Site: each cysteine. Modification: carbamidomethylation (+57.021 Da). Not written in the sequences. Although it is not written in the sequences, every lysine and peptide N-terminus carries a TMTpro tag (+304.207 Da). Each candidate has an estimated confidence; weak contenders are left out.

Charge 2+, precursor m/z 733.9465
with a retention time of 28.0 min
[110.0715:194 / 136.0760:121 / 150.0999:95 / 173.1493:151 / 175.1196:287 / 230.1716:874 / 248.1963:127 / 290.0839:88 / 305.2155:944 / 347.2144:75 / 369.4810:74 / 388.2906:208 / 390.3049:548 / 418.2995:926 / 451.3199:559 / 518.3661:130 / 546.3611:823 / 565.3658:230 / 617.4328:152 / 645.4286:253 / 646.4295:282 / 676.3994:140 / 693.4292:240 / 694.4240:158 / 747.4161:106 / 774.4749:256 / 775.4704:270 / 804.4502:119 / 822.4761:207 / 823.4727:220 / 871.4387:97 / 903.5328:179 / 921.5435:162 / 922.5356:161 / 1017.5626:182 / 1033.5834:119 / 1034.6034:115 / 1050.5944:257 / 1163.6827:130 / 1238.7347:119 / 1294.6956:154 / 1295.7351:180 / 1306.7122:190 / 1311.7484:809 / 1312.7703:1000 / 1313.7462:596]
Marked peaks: 305.2155 (cleaved tag) | 390.3049 (a(1)) | 418.2995 (b(1)) | 451.3199 (y(1)) | 518.3661 (a(2)) | 546.3611 (b(2)) | 565.3658 (y(2)) | 617.4328 (a(3)) | 645.4286 (b(3)) | 676.3994 (y(3)-17) | 693.4292 (y(3)) | 774.4749 (b(4)) | 804.4502 (y(4)-18) | 822.4761 (y(4)) | 903.5328 (y(5)-18) | 921.5435 (y(5))
Peptide matches:
- LQVEQNK: 0.99
Precursor error: +2.4 ppm | Share of listed intensity explained: 44% | Backbone bonds with an ion: 6 of 6 | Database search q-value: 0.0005 | Neutral mass: 1465.878 Da

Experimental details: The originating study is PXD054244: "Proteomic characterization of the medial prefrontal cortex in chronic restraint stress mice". Sample species: Mus musculus. Recorded for this sample: material: medial prefrontal cortex. Cleavage enzyme: trypsin. Data acquired on Orbitrap Fusion Lumos.